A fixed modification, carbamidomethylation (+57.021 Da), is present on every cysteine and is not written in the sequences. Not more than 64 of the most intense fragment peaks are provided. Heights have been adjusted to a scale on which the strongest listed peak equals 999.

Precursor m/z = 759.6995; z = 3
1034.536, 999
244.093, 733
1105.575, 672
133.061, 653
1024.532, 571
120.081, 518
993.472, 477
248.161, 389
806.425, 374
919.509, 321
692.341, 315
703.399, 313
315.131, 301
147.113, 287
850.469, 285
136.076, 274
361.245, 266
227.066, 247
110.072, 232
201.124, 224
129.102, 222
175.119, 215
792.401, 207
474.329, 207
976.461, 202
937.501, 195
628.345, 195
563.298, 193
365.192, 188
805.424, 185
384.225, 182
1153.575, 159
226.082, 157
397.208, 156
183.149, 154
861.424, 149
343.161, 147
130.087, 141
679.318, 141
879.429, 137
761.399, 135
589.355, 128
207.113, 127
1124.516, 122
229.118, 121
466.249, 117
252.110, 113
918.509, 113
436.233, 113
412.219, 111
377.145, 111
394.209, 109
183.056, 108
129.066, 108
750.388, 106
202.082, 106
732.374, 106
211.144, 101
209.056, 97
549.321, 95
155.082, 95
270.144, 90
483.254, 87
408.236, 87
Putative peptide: DQALNHLSNMESSFNDLLTK
Chance of being right: 0.99
Other candidates: none found
PTMs: none
Calculated mass: 2276.0743 Da
Mass error: +1.0 ppm
Bonds covered: 16 of 19
Precursor neutral mass: 2276.077 Da
Residues the ladder does not order: D1-Q2, L4-H6
Assigned peaks:
ion	m/z
Imm-H	110.072
Imm-F	120.081
y1-H2O	129.102
y1-NH3	130.087
y1	147.113
internal-LS	201.124
internal-SN	202.082
b2-H2O	226.082
b2-NH3	227.066
internal-DL	229.118
b2	244.093
y2	248.161
internal-NH	252.110
b3	315.131
internal-NDL	343.161
y3	361.245
internal-LNH	365.192
internal-FND	377.145
internal-ALNH	436.233
y4	474.329
y5	589.355
b6	679.318
y6	703.399
b7	792.401
y7	850.469
b8-H2O	861.424
b8	879.429
y8	937.501
b9	993.472
y9	1024.532
b10	1124.516
y10	1153.575

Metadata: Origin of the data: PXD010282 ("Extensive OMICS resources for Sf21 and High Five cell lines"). Species listed for the study: Spodoptera frugiperda and Trichoplusia ni. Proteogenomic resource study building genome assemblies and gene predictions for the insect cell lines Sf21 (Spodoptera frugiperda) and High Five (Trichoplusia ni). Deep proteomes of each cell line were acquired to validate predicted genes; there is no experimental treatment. The sample: strain: Sf21; material: cells; extract: tryptic peptides, high pH reversed-phase prefractionated; method: MaxQuant Andromeda peak list, HCD FTMS. Digested with trypsin. Fragment peaks have been charge-reduced to 1+ wherever their charge could be determined.